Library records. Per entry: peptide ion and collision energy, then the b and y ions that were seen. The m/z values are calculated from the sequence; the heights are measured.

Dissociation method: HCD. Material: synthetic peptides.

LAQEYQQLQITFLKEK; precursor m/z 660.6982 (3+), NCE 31
147.113 <164> [y1+] / 185.128 <684> [b2+] / 259.171 <13> [y4++] / 276.155 <282> [y2+] / 313.187 <298> [b3+] / 332.705 <22> [y5++] / 383.229 <91> [y6++] / 404.250 <546> [y3+]
439.771 <65> [y7++] / 442.230 <196> [b4+] / 503.800 <43> [y8++] / 517.334 <381> [y4+] / 560.342 <96> [y9++] / 605.293 <144> [b5+] / 624.372 <138> [y10++] / 664.403 <461> [y5+]
688.401 <115> [y11++] / 733.352 <138> [b6+] / 765.451 <999> [y6+] / 769.932 <313> [y12++] / 834.454 <325> [y13++] / 861.410 <223> [b7+] / 878.535 <713> [y7+] / 898.483 <195> [y14++]
917.491 <29> [b15++] / 934.002 <239> [y15++] / 974.494 <51> [b8+] / 1006.593 <583> [y8+] / 1119.677 <358> [y9+] / 1247.736 <215> [y10+] / 1375.794 <95> [y11+] / 1538.858 <67> [y12+]
1667.900 <19> [y13+]

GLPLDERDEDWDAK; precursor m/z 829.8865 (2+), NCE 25
147.113 <120> [y1+] / 171.113 <22> [b2+] / 218.150 <430> [y2+] / 268.166 <30> [b3+] / 333.177 <80> [y3+] / 496.277 <12> [b5+] / 519.256 <304> [y4+] / 582.252 <141> [y9++]
625.319 <10> [b6+] / 634.283 <46> [y5+] / 639.765 <8> [y10++] / 721.315 <31> [b12++] / 744.834 <999> [y12++] / 756.834 <25> [b13++] / 763.326 <43> [y6+] / 781.420 <11> [b7+]
801.376 <19> [y13++] / 878.353 <23> [y7+] / 896.447 <62> [b8+] / 1025.490 <41> [b9+] / 1034.454 <29> [y8+] / 1140.517 <350> [b10+] / 1163.496 <65> [y9+] / 1278.523 <39> [y10+]
1326.596 <69> [b11+] / 1391.607 <11> [y11+] / 1441.623 <457> [b12+] / 1488.660 <70> [y12+] / 1512.660 <141> [b13+]

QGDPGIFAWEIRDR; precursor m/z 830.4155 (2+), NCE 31
175.119 <61> [y1+] / 186.087 <3> [b2+] / 290.146 <6> [y2+] / 301.114 <7> [b3+] / 398.167 <1> [b4+] / 446.247 <2> [y3+] / 455.188 <3> [b5+] / 473.249 <2> [y7++]
546.783 <7> [y8++] / 559.331 <9> [y4+] / 568.273 <8> [b6+] / 603.325 <4> [y9++] / 631.836 <4> [y10++] / 680.362 <999> [y11++] / 688.374 <4> [y5+] / 715.341 <3> [b7+]
737.875 <8> [y12++] / 743.360 <2> [b13++] / 766.386 <3> [y13++] / 786.378 <3> [b8+] / 874.453 <6> [y6+] / 945.490 <6> [y7+] / 1092.558 <7> [y8+] / 1101.500 <2> [b10+]
1262.664 <2> [y10+] / 1359.717 <4> [y11+] / 1485.712 <17> [b13+]

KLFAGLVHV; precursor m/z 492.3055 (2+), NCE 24
118.086 <26> [y1+] / 242.186 <195> [b2+] / 255.145 <415> [y2+] / 354.214 <105> [y3+] / 389.255 <78> [b3+] / 433.766 <962> [b8++] / 460.292 <70> [b4+] / 524.319 <160> [y5+]
595.356 <240> [y6+] / 630.397 <98> [b6+] / 729.466 <448> [b7+] / 742.425 <999> [y7+] / 855.509 <611> [y8+] / 866.525 <48> [b8+]

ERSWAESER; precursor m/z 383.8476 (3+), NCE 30
175.119 <855> [y1+] / 286.151 <211> [b2+] / 304.162 <186> [y2+] / 373.183 <222> [b3+] / 391.194 <999> [y3+] / 510.746 <135> [y8++] / 520.236 <949> [y4+] / 559.262 <376> [b4+]
591.273 <253> [y5+] / 630.299 <357> [b5+] / 759.342 <34> [b6+]

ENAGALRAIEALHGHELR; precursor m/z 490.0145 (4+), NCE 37
175.119 <164> [y1+] / 244.093 <45> [b2+] / 277.656 <54> [y4++] / 288.203 <374> [y2+] / 306.167 <100> [y5++] / 374.696 <590> [y6++] / 417.246 <117> [y3+] / 431.238 <46> [y7++]
466.757 <98> [y8++] / 467.928 <45> [y12+++] / 505.623 <123> [y13+++] / 529.302 <150> [y14+++] / 531.278 <70> [y9++] / 548.309 <235> [y15+++] / 554.305 <262> [y4+] / 571.988 <191> [y16+++]
587.820 <24> [y10++] / 610.003 <9> [y17+++] / 611.326 <999> [y5+] / 623.339 <40> [y11++] / 748.385 <419> [y6+] / 793.450 <9> [y14++] / 821.960 <43> [y15++] / 861.469 <55> [y7+]
932.506 <35> [y8+] / 1061.549 <30> [y9+]

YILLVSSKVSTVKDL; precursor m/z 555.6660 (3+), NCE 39
132.102 <225> [y1+] / 247.129 <174> [y2+] / 277.155 <999> [b2+] / 375.224 <537> [y3+] / 390.239 <157> [b3+] / 474.292 <75> [y4+] / 502.313 <45> [b9++] / 503.323 <23> [b4+]
532.303 <113> [y10++] / 575.340 <60> [y5+] / 638.380 <33> [y12++] / 662.372 <203> [y6+] / 761.440 <92> [y7+] / 889.535 <49> [y8+] / 976.567 <60> [y9+] / 1063.599 <192> [y10+]
1162.668 <95> [y11+]

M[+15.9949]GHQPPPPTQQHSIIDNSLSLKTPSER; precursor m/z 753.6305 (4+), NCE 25
175.119 <87> [y1+] / 332.647 <40> [b6++] / 342.123 <212> [b3+] / 359.198 <36> [y6++] / 459.256 <36> [y8++] / 470.182 <701> [b4+] / 488.246 <102> [y4+] / 567.234 <39> [b5+]
589.294 <256> [y5+] / 599.655 <84> [y16+++] / 616.336 <65> [y11++] / 632.300 <45> [b17+++] / 673.849 <30> [y12++] / 676.812 <65> [b12++] / 717.389 <103> [y6+] / 720.328 <45> [b13++]
730.391 <76> [y13++] / 783.412 <115> [y21+++] / 786.933 <52> [y14++] / 815.763 <194> [y22+++] / 830.449 <207> [y15++] / 833.412 <37> [b15++] / 842.092 <55> [b23+++] / 848.114 <999> [y23+++]
898.979 <111> [y16++] / 917.505 <138> [y8+] / 991.463 <63> [b18++] / 1174.614 <40> [y21++]